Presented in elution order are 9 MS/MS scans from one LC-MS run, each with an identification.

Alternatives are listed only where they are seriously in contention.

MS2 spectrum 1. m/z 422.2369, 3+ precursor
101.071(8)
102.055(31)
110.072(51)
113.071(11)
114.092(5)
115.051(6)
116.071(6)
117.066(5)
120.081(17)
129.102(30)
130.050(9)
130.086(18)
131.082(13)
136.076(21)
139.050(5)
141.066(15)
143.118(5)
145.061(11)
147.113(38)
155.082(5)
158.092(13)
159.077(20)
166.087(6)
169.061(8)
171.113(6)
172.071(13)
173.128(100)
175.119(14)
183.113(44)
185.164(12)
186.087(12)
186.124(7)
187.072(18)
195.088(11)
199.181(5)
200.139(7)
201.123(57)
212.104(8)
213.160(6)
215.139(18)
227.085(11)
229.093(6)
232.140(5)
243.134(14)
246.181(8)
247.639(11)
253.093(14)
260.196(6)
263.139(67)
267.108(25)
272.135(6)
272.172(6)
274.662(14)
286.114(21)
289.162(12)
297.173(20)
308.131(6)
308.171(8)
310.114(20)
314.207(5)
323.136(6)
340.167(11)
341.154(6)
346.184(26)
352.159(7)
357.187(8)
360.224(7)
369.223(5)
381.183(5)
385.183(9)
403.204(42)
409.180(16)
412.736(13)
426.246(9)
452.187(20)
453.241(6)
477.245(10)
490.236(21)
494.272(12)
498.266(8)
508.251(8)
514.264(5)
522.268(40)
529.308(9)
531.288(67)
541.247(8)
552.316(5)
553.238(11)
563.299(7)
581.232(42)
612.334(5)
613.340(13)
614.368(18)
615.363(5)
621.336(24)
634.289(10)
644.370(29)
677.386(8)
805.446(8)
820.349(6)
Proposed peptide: IGHDVVIGNNVK [high]
Matched intensity: 28%; Measured neutral mass: 1263.689 Da; Cleavage: one end was not made by the enzyme; Residues whose order the peaks leave open: I1-G2, G8-N9
Explained peaks: H immonium 110.072 | y1-H2O 129.102 | y1-NH3 130.086 | a2 143.118 | y1 147.113 | b2 171.113 | b4++ 212.104 | y2 246.181 | GNN internal 286.114 | b3 308.171 | GHD internal 310.114 | HDV internal 352.159 | y3 360.224 | GNNV internal 385.183 | GHDV internal 409.180 | b9++ 453.241 | a5 494.272 | y5-NH3 514.264 | b5 522.268 | y5 531.288 | b6 621.336 | y6 644.370

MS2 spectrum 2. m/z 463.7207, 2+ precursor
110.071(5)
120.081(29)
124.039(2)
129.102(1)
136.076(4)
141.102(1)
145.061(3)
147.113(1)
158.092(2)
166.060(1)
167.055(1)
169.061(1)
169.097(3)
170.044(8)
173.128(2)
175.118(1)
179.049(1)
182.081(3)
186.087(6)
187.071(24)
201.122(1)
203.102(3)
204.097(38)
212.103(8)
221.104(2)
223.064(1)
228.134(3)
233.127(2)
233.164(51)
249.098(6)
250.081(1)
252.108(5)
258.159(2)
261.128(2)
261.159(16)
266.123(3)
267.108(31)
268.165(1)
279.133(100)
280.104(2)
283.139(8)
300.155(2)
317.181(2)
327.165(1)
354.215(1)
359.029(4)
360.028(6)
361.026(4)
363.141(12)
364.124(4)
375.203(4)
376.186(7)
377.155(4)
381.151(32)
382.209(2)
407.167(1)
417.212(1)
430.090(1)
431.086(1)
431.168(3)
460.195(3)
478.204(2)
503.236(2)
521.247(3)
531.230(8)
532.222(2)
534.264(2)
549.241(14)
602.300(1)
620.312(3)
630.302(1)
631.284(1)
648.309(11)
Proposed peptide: EHNPAVPY [high]
Matched intensity: 51%; Measured neutral mass: 925.427 Da; Cleavage: one end was not made by the enzyme; Residues whose order the peaks leave open: E1-H2
Explained peaks: H immonium 110.071 | Y immonium 136.076 | PA-CO internal 141.102 | PA internal 169.097 | y1 182.081 | NP internal 212.103 | b2-H2O 249.098 | HN internal 252.108 | b2 267.108 | PAV internal 268.165 | y2 279.133 | NPA internal 283.139 | b3-H2O 363.141 | b3-NH3 364.124 | b3 381.151 | NPAV internal 382.209 | b4-H2O 460.195 | b4 478.204 | a5 521.247 | b5-H2O 531.230 | b5 549.241 | a6 620.312 | b6-H2O 630.302 | b6-NH3 631.284 | b6 648.309

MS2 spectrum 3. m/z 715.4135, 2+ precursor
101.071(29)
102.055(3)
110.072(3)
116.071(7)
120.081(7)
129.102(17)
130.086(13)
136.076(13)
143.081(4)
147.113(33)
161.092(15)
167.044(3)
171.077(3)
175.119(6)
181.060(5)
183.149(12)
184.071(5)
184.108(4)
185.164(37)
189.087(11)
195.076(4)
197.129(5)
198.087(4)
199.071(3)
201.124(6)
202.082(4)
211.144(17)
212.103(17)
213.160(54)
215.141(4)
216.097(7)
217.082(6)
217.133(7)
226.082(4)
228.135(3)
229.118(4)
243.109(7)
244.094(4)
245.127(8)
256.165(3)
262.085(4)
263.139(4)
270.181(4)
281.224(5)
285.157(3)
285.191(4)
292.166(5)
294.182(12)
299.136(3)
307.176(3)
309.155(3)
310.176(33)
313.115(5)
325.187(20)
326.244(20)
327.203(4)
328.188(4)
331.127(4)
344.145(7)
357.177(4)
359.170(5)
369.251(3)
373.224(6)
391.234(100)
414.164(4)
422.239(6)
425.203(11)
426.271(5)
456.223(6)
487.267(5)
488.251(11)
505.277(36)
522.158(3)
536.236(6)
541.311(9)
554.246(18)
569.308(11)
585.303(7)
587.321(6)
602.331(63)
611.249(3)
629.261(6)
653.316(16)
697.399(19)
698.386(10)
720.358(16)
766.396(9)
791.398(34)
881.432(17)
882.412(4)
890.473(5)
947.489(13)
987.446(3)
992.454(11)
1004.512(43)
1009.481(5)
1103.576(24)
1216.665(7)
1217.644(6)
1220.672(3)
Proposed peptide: VLIVGGVAGGASTATR picked at isotope +1 [high]
Matched intensity: 25%; Measured neutral mass: 1428.812 Da (M+1 peak); Residues whose order the peaks leave open: V1-L2, G9-T15
Explained peaks: y1 175.119 | a2 185.164 | GAS-H2O internal 198.087 | b2 213.160 | GAS internal 216.097 | GVA internal 228.135 | IVG internal 270.181 | GGVA internal 285.157 | b3 326.244 | IVGG internal 327.203 | y8 720.358 | y9 791.398 | y10 890.473 | y11 947.489 | y12 1004.512 | y13 1103.576 | y14 1216.665

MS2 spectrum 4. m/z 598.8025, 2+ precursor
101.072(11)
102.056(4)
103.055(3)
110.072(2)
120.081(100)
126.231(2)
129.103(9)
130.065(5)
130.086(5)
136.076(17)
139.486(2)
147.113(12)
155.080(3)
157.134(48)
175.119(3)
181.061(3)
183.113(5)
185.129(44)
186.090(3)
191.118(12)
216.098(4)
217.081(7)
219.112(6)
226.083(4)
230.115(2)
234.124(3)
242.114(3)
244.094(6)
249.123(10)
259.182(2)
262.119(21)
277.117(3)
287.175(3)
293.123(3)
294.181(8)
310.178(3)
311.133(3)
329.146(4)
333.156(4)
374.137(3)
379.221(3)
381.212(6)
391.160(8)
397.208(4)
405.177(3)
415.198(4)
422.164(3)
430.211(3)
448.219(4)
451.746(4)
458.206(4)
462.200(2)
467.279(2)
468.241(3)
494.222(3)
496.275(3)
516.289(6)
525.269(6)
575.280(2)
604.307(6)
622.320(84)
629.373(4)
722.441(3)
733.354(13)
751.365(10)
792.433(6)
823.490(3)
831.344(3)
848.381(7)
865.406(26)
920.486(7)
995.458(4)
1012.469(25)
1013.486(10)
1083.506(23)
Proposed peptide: IAFNEPGSSFK [high]
Matched intensity: 75%; Measured neutral mass: 1195.590 Da; Cleavage: one end was not made by the enzyme; Residues whose order the peaks leave open: none
Explained peaks: E immonium 102.056 | F immonium 120.081 | y1-H2O 129.103 | y1-NH3 130.086 | y1 147.113 | PG internal 155.080 | a2 157.134 | b2 185.129 | AF-CO internal 191.118 | NE-CO internal 216.098 | AF internal 219.112 | NE-H2O internal 226.083 | FN-CO internal 234.124 | PGS internal 242.114 | NE internal 244.094 | FN internal 262.119 | y2 294.181 | PGSS internal 329.146 | AFN internal 333.156 | y3 381.212 | FNE internal 391.160 | AFNE internal 462.200 | y4 468.241 | y5 525.269 | b5 575.280 | y6-H2O 604.307 | y6 622.320 | y7-H2O 733.354 | y7 751.365 | y8-NH3 848.381 | y8 865.406 | y9-NH3 995.458 | y9 1012.469 | y10 1083.506

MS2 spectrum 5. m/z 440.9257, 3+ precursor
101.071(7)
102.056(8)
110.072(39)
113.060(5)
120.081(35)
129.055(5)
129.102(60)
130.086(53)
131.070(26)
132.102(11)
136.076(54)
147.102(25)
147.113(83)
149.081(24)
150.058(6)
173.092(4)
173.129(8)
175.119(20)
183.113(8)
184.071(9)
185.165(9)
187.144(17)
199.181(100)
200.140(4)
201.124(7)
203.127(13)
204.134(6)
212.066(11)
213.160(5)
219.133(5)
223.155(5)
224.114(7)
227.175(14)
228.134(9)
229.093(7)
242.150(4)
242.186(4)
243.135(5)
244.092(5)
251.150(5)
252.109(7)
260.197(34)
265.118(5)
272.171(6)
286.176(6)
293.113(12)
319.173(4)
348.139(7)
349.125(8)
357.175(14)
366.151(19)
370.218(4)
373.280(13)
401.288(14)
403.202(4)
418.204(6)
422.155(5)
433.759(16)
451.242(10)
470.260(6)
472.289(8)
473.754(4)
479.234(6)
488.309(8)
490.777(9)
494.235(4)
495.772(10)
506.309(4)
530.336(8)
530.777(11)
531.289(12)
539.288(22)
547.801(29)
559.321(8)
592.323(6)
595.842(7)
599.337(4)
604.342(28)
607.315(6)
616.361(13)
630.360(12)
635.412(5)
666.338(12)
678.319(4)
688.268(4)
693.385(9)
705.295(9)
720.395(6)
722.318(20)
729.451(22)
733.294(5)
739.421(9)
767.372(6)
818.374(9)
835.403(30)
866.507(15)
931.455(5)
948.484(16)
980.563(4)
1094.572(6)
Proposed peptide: IINNHLQDLLK [high]
Matched intensity: 55%; Measured neutral mass: 1319.755 Da; Cleavage: one end was not made by the enzyme; Residues whose order the peaks leave open: none
Explained peaks: Q immonium 101.071 | H immonium 110.072 | y1-H2O 129.102 | y1-NH3 130.086 | y1 147.113 | y3++ 187.144 | a2 199.181 | IN-CO internal 200.140 | HL-CO internal 223.155 | NH-CO internal 224.114 | b2 227.175 | IN internal 228.134 | NN internal 229.093 | LQ internal 242.150 | y2-H2O 242.186 | QD internal 244.092 | HL internal 251.150 | NH internal 252.109 | y2 260.197 | LQD internal 357.175 | NNH internal 366.151 | y3 373.280 | y7++ 433.759 | LQDL internal 470.260 | INNH internal 479.234 | y4 488.309 | y8++ 490.777 | HLQD internal 494.235 | b9++ 531.289 | y9-NH3++ 539.288 | y9++ 547.801 | b5 592.323 | y5-NH3 599.337 | y10++ 604.342 | y5 616.361 | y6 729.451 | y7 866.507 | b8-NH3 931.455 | b8 948.484 | y8 980.563

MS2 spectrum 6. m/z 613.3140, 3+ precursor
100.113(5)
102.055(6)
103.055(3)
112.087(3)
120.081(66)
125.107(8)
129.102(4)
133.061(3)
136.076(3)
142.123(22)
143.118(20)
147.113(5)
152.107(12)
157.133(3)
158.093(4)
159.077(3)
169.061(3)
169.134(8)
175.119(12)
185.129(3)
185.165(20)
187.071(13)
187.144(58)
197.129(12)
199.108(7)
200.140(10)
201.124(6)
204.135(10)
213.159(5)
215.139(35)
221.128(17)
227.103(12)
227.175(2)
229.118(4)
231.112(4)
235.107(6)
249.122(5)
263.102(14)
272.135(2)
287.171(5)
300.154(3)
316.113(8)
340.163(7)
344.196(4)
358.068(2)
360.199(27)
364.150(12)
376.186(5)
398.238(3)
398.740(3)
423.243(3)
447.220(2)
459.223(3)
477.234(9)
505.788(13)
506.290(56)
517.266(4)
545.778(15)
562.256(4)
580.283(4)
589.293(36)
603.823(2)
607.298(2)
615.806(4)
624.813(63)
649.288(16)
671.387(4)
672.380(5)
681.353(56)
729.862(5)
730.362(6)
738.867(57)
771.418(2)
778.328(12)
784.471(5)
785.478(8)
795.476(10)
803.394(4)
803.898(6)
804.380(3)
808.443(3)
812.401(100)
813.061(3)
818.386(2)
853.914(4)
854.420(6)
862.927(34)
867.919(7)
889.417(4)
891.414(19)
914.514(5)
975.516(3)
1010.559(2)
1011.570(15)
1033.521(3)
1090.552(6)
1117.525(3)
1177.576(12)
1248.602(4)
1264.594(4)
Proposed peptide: LTFDLASGK(me)LESSDANR [fairly high]
Matched intensity: 71%; Measured neutral mass: 1836.920 Da; Residues whose order the peaks leave open: S13-D14, A15-N16
Explained peaks: E immonium 102.055 | R-NH3 immonium 112.087 | F immonium 120.081 | LA-CO internal 157.133 | y1-NH3 158.093 | AS internal 159.077 | y1 175.119 | LA internal 185.129 | DA internal 187.071 | a2 187.144 | b2-H2O 197.129 | GK(me) internal 200.140 | DL-CO internal 201.124 | b2 215.139 | TF-CO internal 221.128 | DL internal 229.118 | TF-H2O internal 231.112 | FD-CO internal 235.107 | TF internal 249.122 | FD internal 263.102 | y2-NH3 272.135 | SGK(me) internal 287.171 | DLA internal 300.154 | b3-H2O 344.196 | y3 360.199 | TFD internal 364.150 | FDL internal 376.186 | FDLA internal 447.220 | b4-H2O 459.223 | b4 477.234 | y9++ 517.266 | y10++ 545.778 | y5 562.256 | y11-H2O++ 580.283 | y11++ 589.293 | y12-H2O++ 615.806 | y12++ 624.813 | y6 649.288 | y13++ 681.353 | y14-H2O++ 729.862 | y14-H2O++ 13C 730.362 | y14++ 738.867 | y7 778.328 | y15-H2O++ 803.394 | y15-H2O++ 13C 803.898 | y15++ 812.401 | y16-H2O++ 853.914 | y16-NH3++ 854.420 | y16++ 862.927 | y8 891.414 | y9 1033.521 | y10 1090.552 | y11 1177.576

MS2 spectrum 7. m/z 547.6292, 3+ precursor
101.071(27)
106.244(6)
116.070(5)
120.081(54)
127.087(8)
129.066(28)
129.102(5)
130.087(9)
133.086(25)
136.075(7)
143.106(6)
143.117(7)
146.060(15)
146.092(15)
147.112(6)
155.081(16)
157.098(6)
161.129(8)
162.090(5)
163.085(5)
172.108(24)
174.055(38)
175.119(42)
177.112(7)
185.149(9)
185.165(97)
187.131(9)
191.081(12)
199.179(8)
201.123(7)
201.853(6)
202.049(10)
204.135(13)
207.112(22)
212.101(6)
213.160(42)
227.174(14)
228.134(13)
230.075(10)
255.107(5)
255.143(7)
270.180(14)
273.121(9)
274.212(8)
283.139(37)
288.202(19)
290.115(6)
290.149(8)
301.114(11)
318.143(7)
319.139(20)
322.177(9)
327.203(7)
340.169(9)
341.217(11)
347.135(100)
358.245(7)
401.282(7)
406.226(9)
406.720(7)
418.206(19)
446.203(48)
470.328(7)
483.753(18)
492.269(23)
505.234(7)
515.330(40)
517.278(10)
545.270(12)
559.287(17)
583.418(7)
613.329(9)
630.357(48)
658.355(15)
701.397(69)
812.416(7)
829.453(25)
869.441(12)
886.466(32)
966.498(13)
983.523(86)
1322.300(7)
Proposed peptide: IVGAW(diox)VPGQADNLLR [fairly high]
Matched intensity: 67%; Measured neutral mass: 1639.866 Da; Residues whose order the peaks leave open: I1-V2
Explained peaks: Q immonium 101.071 | PG-CO internal 127.087 | GA internal 129.066 | VG-CO internal 129.102 | PG internal 155.081 | VG internal 157.098 | y1 175.119 | a2 185.165 | LL-CO internal 199.179 | b2 213.160 | LL internal 227.174 | NL internal 228.134 | DN internal 230.075 | b3 270.180 | PGQ internal 283.139 | y2 288.202 | AW(diox) internal 290.115 | W(diox)V-CO internal 290.149 | ADN internal 301.114 | W(diox)V internal 318.143 | b4 341.217 | GAW(diox) internal 347.135 | y3 401.282 | y7-H2O++ 406.226 | y7-NH3++ 406.720 | VGAW(diox) internal 446.203 | y9-NH3++ 483.753 | y9++ 492.269 | y4 515.330 | b5 559.287 | y5-NH3 613.329 | y5 630.357 | b6 658.355 | y6 701.397 | y7 829.453 | y8-NH3 869.441 | y8 886.466 | y9-NH3 966.498 | y9 983.523

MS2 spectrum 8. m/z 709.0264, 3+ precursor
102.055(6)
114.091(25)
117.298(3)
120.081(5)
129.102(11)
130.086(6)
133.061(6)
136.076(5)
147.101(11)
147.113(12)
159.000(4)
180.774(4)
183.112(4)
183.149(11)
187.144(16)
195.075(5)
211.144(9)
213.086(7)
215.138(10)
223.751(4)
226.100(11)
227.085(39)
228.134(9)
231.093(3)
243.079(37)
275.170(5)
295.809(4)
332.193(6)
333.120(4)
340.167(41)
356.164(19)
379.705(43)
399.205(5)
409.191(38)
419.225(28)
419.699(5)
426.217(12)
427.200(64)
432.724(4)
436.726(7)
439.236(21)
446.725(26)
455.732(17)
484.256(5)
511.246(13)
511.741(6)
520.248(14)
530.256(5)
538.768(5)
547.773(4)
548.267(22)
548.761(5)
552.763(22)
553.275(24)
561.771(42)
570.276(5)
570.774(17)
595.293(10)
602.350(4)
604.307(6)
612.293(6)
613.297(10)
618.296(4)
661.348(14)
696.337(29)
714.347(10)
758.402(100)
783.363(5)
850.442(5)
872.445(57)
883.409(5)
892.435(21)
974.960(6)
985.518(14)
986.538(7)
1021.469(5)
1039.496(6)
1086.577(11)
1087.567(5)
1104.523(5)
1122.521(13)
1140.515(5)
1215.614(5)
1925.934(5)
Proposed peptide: EEFRMSKETLNPLESGQK picked at isotope +2 [fairly high]
Matched intensity: 33%; Measured neutral mass: 2124.057 Da (M+2 peak); Residues whose order the peaks leave open: E1-K7
Explained peaks: a1 102.055 | F immonium 120.081 | y1-H2O 129.102 | y1-NH3 130.086 | y1 147.113 | a2 231.093 | y2 275.170 | y3 332.193 | y7++ 379.705 | y4 419.225 | y8++ 436.726 | y5-H2O 530.256 | y5 548.267 | PLESGQ internal 612.293 | PLESGQ internal 13C 613.297 | y6 661.348 | y7 758.402 | y15-H2O++ 850.442 | y8 872.445 | y9 985.518 | y10 1086.577 | y11 1215.614

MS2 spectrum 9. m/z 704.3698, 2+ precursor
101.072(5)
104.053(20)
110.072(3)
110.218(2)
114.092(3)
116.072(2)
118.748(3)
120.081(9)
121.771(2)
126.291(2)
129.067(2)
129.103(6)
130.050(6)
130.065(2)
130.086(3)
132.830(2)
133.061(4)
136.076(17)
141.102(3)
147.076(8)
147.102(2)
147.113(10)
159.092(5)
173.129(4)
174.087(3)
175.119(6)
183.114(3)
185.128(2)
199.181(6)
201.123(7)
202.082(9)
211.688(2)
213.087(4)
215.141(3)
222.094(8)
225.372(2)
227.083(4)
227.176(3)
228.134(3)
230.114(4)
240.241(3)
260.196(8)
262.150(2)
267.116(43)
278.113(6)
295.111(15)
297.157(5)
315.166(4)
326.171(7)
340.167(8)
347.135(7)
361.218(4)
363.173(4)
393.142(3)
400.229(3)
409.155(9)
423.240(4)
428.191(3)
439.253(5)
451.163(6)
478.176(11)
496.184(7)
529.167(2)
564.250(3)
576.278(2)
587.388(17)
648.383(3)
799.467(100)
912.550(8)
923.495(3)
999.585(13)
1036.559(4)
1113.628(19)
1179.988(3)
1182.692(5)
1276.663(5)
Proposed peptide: MYNSIPDLLVSR [high]
Matched intensity: 65%; Measured neutral mass: 1406.725 Da; Cleavage: one end was not made by the enzyme; Residues whose order the peaks leave open: M1-Y2, P6-D7
Explained peaks: M immonium 104.053 | Y immonium 136.076 | SI-CO internal 173.129 | NS-CO internal 174.087 | y1 175.119 | SI-H2O internal 183.114 | LL-CO internal 199.181 | SI internal 201.123 | NS internal 202.082 | PD internal 213.087 | LL internal 227.176 | y2 262.150 | a2 267.116 | YN internal 278.113 | b2 295.111 | NSI-H2O internal 297.157 | NSI internal 315.166 | IPD internal 326.171 | y3 361.218 | b3 409.155 | IPDL internal 439.253 | b4-H2O 478.176 | b4 496.184 | y5 587.388 | y7 799.467 | y8 912.550 | y9 999.585 | y10 1113.628

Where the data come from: The digest was prepared with trypsin. The mass spectrometer used was Q Exactive HF, with HCD as the fragmentation method.